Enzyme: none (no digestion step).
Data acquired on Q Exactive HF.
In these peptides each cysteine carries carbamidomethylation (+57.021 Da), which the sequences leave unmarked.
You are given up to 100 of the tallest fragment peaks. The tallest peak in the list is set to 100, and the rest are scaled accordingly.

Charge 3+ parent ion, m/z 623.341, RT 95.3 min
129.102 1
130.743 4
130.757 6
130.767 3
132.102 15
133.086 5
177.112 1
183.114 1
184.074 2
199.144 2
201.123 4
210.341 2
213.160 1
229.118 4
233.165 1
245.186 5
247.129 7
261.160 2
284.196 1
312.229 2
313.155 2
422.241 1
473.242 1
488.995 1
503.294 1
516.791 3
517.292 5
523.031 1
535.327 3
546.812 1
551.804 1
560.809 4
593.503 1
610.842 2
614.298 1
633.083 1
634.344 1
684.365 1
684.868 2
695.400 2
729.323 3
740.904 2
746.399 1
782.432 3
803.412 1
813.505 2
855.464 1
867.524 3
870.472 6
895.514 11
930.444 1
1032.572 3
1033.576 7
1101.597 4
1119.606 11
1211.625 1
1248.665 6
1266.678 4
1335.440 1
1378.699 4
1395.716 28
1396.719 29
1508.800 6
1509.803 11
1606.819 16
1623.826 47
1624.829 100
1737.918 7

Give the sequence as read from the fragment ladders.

In neutral form, the 3+ precursor at m/z 623.341 has a mass of 1867.001 Da.

In the b series, reading runs from the N-terminus and begins at a proton (1.007):
b ion 695.400: +694.393 = an unresolved gap
b ion 782.432: +87.032 = S
b ion 895.514: +113.082 = L/I
b ion 1032.572: +137.058 = H
b ion 1119.606: +87.034 = S
b ion 1266.678: +147.072 = F
b ion 1395.716: +129.038 = E
b ion 1508.800: +113.084 = L/I
b ion 1623.826: +115.026 = D
MH+ less water exceeds the last b ion by 226.17, corresponding to a mass that would fit L/I + L/I

So far the sequence reads [694.393 Da]SLHSFELD[226.17 Da], with masses in place of the unread parts. Each L may be isoleucine.

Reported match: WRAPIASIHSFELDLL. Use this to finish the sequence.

694.393 Da is WRAPIA, whose residues add up to 694.391.
226.17 Da is LL, whose residues add up to 226.168.
The whole peptide comes to 1866.999 Da, against 1867.001 measured.

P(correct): 0.99
Annotated peaks: 132.102: y1+, 245.186: y2+, 695.400: b6+, 782.432: b7+, 895.514: b8+, 1032.572: b9+, 516.791: b9++, 1119.606: b10+, 1266.678: b11+, 1395.716: b12+, 1508.800: b13+, 1623.826: b14+, 1101.597: b10-H2O+, 1248.665: b11-H2O+, 1378.699: b12-NH3+, 803.412: b14-H2O++, 867.524: a8+, 1396.719: b12+ iso1, 1509.803: b13+ iso1